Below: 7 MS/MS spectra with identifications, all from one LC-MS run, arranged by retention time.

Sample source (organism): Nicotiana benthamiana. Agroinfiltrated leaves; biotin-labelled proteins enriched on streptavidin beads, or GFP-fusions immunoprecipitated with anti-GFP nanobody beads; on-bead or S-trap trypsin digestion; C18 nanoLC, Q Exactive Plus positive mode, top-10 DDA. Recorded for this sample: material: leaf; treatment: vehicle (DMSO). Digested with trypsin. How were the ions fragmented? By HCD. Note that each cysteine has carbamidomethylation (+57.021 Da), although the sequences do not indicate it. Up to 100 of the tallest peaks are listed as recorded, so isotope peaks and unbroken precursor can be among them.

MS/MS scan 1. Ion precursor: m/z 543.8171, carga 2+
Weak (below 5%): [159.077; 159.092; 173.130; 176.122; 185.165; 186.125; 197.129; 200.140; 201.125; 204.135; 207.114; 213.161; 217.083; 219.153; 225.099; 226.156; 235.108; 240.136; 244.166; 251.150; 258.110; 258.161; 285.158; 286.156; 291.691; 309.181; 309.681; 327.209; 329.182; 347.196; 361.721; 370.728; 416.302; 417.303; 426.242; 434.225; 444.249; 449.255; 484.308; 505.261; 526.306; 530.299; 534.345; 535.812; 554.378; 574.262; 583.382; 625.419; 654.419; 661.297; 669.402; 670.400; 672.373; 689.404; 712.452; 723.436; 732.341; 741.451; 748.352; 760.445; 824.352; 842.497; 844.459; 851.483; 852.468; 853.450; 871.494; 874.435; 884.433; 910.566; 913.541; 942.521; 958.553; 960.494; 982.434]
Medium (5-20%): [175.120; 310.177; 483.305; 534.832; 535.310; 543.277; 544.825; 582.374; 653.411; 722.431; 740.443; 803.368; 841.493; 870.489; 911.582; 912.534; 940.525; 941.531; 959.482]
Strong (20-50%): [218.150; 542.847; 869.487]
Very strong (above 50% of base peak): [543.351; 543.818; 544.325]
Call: RGGVIVASEAK [99%]
Chemical formula: C46H83N15O15 | Mass error: +0.3 ppm | Share of listed intensity explained: 49% | Backbone bonds with an ion: 6 of 10 | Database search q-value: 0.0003
Assignments:
218.150,y2
347.196,y3
434.225,y4
505.261,y5
483.305,b5
582.374,b6
291.691,b6(2+)
653.411,b7
327.209,b7(2+)
740.443,b8
370.728,b8(2+)
869.487,b9
940.525,b10
200.140,y2-H2O
201.125,y2-NH3
329.182,y3-H2O
722.431,b8-H2O
361.721,b8-H2O(2+)
851.483,b9-H2O
852.468,b9-NH3
426.242,b9-H2O(2+)
554.378,a6
625.419,a7
712.452,a8
841.493,a9
912.534,a10
535.310,p-NH3(2+)
543.818,p(2+)
159.077,internal AS
185.165,internal VI-CO
213.161,internal VI
217.083,internal SE
219.153,y2 M+1
484.308,b5 M+1
535.812,p-NH3(2+) M+1
583.382,b6 M+1
654.419,b7 M+1
723.436,b8-H2O M+1
741.451,b8 M+1
842.497,a9 M+1
870.489,b9 M+1
871.494,b9 M+2
913.541,a10 M+1
941.531,b10 M+1

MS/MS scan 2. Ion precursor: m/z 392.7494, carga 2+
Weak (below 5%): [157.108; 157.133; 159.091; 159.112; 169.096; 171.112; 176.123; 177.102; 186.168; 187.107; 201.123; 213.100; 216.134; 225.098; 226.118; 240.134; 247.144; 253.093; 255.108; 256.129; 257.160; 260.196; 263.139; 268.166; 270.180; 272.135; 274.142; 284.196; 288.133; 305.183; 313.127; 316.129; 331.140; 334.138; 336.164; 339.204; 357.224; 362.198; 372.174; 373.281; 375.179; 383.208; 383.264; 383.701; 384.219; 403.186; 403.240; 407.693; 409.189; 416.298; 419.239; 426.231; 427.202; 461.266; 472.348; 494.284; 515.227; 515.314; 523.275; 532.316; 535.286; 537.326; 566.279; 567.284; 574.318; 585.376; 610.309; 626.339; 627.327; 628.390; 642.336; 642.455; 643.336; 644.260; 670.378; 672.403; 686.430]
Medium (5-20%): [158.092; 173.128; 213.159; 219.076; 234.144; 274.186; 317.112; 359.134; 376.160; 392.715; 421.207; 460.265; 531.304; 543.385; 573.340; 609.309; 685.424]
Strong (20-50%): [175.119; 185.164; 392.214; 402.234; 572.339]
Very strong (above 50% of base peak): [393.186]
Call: VLGLPASK [99%]
Chemical formula: C36H65N9O10 | Mass error: -1.5 ppm | Share of listed intensity explained: 27% | Backbone bonds with an ion: 6 of 7 | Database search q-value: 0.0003
Assignments:
234.144,y2
305.183,y3
402.234,y4
515.314,y5
572.339,y6
685.424,y7
213.159,b2
270.180,b3
383.264,b4
216.134,y2-H2O
384.219,y4-H2O
185.164,a2
256.129,internal PAS
268.166,internal GLP
284.196,internal LGL
339.204,internal GLPA
186.168,a2 M+1
403.240,y4 M+1
573.340,y6 M+1
686.430,y7 M+1

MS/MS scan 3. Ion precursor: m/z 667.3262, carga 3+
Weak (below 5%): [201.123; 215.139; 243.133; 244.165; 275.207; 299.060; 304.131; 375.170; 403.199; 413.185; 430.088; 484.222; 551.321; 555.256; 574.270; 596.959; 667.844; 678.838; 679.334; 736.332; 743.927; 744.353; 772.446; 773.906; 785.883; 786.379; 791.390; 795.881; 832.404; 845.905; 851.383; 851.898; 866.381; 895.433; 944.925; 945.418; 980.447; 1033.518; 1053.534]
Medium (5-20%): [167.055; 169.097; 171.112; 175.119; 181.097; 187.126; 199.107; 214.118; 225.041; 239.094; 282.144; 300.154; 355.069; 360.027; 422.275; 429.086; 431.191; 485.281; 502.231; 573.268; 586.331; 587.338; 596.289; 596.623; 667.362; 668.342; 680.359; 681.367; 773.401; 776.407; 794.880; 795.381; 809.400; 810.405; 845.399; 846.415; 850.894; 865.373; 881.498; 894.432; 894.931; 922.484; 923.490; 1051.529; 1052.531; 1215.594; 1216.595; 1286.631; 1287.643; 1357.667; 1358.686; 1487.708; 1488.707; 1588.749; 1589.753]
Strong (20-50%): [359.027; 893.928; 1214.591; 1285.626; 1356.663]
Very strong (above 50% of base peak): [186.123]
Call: NVPTTMAAYEIEEEFKK [99%]
Chemical formula: C89H138N20O30S | Mass error: -2.0 ppm | Share of listed intensity explained: 70% | Backbone bonds with an ion: 14 of 16 | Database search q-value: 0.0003
Assignments:
275.207,y2
422.275,y3
551.321,y4
680.359,y5
809.400,y6
922.484,y7
1051.529,y8
1214.591,y9
1285.626,y10
1356.663,y11
678.838,y11(2+)
1487.708,y12
744.353,y12(2+)
1588.749,y13
794.880,y13(2+)
845.399,y14(2+)
893.928,y15(2+)
596.289,y15(3+)
214.118,b2
791.390,y6-H2O
1033.518,y8-H2O
186.123,a2
171.112,internal PT-CO
181.097,internal PT-H2O
199.107,internal PT
215.139,internal EI-CO
243.133,internal EI
282.144,internal PTT-H2O
300.154,internal PTT
304.131,internal TMA
375.170,internal TMAA
431.191,internal PTTM
502.231,internal PTTMA
573.268,internal PTTMAA
187.126,a2 M+1
574.270,internal PTTMAA M+1
596.623,y15(3+) M+1
596.959,y15(3+) M+2
679.334,y11(2+) M+1
681.367,y5 M+1
795.381,y13(2+) M+1
795.881,y13(2+) M+2
810.405,y6 M+1
845.905,y14(2+) M+1
894.432,y15(2+) M+1
894.931,y15(2+) M+2
895.433,y15(2+) M+3
923.490,y7 M+1
1052.531,y8 M+1
1053.534,y8 M+2
1215.594,y9 M+1
1216.595,y9 M+2
1286.631,y10 M+1
1287.643,y10 M+2
1357.667,y11 M+1
1488.707,y12 M+1
1589.753,y13 M+1

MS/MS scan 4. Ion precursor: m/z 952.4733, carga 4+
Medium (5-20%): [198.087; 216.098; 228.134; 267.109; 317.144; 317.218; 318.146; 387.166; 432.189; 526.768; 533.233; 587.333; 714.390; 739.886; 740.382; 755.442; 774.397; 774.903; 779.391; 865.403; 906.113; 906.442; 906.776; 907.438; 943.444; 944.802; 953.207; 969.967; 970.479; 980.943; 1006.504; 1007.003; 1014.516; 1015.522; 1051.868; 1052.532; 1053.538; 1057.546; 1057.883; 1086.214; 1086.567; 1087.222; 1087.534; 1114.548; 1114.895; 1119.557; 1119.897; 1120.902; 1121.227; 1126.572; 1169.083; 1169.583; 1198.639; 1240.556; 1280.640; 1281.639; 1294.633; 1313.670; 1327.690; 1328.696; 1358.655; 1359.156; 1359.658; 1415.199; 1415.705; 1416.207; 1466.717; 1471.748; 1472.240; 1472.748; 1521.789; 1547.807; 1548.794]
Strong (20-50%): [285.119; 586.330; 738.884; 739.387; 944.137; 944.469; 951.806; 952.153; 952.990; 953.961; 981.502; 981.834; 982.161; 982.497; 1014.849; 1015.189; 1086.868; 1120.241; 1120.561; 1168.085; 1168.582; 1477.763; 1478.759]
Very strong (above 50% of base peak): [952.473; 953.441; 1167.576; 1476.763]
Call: GASSFTSQVIIMNHPGQIGNGYAPVLDCHTSHIAVK [99%]
Chemical formula: C166H260N48O51S2 | Mass error: -0.7 ppm | Share of listed intensity explained: 49% | Backbone bonds with an ion: 13 of 35 | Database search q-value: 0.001
Assignments:
317.218,y3
755.442,y7
1052.532,y9
526.768,y9(2+)
1280.640,y11
1476.763,y13
738.884,y13(2+)
1547.807,y14
774.397,y14(2+)
969.967,y18(2+)
1358.655,y25(2+)
906.113,y25(3+)
1415.199,y26(2+)
1471.748,y27(2+)
981.502,y27(3+)
1014.516,y28(3+)
1086.214,y30(3+)
216.098,b3
865.403,b9
198.087,b3-H2O
285.119,b4-H2O
432.189,b5-H2O
533.233,b6-H2O
952.473,p(4+)
228.134,internal QV
317.144,internal TSQ
739.387,y13(2+) M+1
739.886,y13(2+) M+2
740.382,y13(2+) M+3
774.903,y14(2+) M+1
906.442,y25(3+) M+1
906.776,y25(3+) M+2
981.834,y27(3+) M+1
982.161,y27(3+) M+2
982.497,y27(3+) M+3
1014.849,y28(3+) M+1
1015.189,y28(3+) M+2
1015.522,y28(3+) M+3
1053.538,y9 M+1
1281.639,y11 M+1
1359.156,y25(2+) M+1
1359.658,y25(2+) M+2
1415.705,y26(2+) M+1
1416.207,y26(2+) M+2
1472.240,y27(2+) M+1
1472.748,y27(2+) M+2
1477.763,y13 M+1
1478.759,y13 M+2

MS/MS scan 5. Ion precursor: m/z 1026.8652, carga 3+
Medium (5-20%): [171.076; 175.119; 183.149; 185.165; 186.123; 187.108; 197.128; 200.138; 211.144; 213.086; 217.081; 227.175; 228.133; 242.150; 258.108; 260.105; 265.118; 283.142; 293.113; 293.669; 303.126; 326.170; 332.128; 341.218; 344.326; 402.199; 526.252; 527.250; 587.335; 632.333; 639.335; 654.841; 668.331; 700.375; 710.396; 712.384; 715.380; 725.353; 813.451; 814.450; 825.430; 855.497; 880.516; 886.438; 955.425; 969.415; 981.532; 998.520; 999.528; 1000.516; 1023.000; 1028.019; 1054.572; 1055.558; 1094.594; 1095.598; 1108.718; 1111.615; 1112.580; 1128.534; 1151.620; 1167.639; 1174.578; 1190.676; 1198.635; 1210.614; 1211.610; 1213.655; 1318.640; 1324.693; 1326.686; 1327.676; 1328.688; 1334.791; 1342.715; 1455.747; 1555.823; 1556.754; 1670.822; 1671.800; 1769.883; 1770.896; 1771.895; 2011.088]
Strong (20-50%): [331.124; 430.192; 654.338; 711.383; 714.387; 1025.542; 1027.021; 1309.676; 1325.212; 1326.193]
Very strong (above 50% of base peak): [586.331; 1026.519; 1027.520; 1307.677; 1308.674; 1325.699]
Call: TDNVPEEAVIKIVDTFPGQSIDFFGALR [90%]
Chemical formula: C140H216N34O44 | Mass error: +0.9 ppm | Share of listed intensity explained: 36% | Backbone bonds with an ion: 12 of 27 | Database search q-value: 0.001
Assignments:
175.119,y1
710.396,y6
825.430,y7
1210.614,y11
1307.677,y12
654.338,y12(2+)
1670.822,y15
1769.883,y16
2011.088,y18
1325.212,y24(2+)
217.081,b2
331.124,b3
430.192,b4
955.425,b9
1771.895,b16
303.126,a3
402.199,a4
242.150,internal GAL
283.142,internal PGQ
326.170,internal VPE
526.252,internal PEEAV
639.335,internal PEEAVI
332.128,b3 M+1
654.841,y12(2+) M+1
1211.610,y11 M+1
1308.674,y12 M+1
1309.676,y12 M+2
1770.896,y16 M+1

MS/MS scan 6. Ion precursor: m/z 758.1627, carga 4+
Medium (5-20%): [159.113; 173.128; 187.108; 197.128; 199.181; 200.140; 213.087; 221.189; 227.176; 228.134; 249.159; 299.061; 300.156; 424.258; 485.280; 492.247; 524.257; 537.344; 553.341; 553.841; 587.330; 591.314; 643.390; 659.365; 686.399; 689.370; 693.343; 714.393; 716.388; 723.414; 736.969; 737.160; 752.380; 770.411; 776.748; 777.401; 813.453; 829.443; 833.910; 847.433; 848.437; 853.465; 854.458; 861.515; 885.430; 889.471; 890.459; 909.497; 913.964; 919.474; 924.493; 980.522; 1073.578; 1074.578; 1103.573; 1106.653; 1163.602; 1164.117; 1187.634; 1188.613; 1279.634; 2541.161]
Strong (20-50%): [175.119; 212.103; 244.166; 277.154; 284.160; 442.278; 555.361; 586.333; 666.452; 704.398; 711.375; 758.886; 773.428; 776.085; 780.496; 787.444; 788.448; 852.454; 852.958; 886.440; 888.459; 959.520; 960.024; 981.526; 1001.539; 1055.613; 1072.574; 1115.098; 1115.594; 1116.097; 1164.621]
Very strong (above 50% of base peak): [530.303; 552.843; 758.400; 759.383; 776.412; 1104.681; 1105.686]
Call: IYISNLPPDVTIEELRELFGSIGQVAR [99%]
Chemical formula: C137H221N35O42 | Mass error: -0.5 ppm | Share of listed intensity explained: 24% | Backbone bonds with an ion: 12 of 26 | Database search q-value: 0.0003
Assignments:
175.119,y1
530.303,y5
643.390,y6
787.444,y8
723.414,y13(2+)
852.454,y15(2+)
959.520,y17(2+)
711.375,y19(3+)
1115.098,y20(2+)
776.085,y21(3+)
277.154,b2
591.314,b5
704.398,b6
770.411,y8-NH3
686.399,b6-H2O
249.159,a2
788.448,y8 M+1
852.958,y15(2+) M+1
853.465,y15(2+) M+2
960.024,y17(2+) M+1
1115.594,y20(2+) M+1
1116.097,y20(2+) M+2

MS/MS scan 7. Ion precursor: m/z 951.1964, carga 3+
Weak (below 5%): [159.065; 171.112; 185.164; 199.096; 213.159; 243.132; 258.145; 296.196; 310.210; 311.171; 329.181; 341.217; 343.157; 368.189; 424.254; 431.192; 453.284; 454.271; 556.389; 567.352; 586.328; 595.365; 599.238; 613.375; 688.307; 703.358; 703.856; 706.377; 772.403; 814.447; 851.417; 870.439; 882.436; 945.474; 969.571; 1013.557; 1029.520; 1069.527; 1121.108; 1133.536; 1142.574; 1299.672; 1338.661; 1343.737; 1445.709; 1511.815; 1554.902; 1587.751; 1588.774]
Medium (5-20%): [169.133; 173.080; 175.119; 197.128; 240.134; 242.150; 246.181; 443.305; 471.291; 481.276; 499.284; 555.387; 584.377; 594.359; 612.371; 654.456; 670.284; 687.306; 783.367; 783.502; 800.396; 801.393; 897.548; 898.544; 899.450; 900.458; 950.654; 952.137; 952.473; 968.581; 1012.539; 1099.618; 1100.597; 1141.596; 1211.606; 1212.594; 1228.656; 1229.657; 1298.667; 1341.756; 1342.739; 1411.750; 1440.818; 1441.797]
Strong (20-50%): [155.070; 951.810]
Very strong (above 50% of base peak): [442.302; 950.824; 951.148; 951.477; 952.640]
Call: GSLAGLLPFADANAIVLEMANEVLPVVK [99%]
Chemical formula: C130H215N31O38S | Mass error: +3.8 ppm | Share of listed intensity explained: 36% | Backbone bonds with an ion: 16 of 27 | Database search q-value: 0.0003
Assignments:
246.181,y2
442.302,y4
555.387,y5
654.456,y6
783.502,y7
897.548,y8
968.581,y9
1099.618,y10
1228.656,y11
1341.756,y12
1440.818,y13
258.145,b3
329.181,b4
499.284,b6
612.371,b7
1298.667,b14
1411.750,b15
240.134,b3-H2O
311.171,b4-H2O
368.189,b5-H2O
481.276,b6-H2O
594.359,b7-H2O
471.291,a6
584.377,a7
169.133,internal PV-CO
171.112,internal GL
185.164,internal IV-CO
197.128,internal PV
213.159,internal IV
242.150,internal LAG
243.132,internal LE
296.196,internal PVV
310.210,internal VLP
431.192,internal PFAD
443.305,y4 M+1
556.389,y5 M+1
595.365,b7-H2O M+1
613.375,b7 M+1
898.544,y8 M+1
1229.657,y11 M+1
1299.672,b14 M+1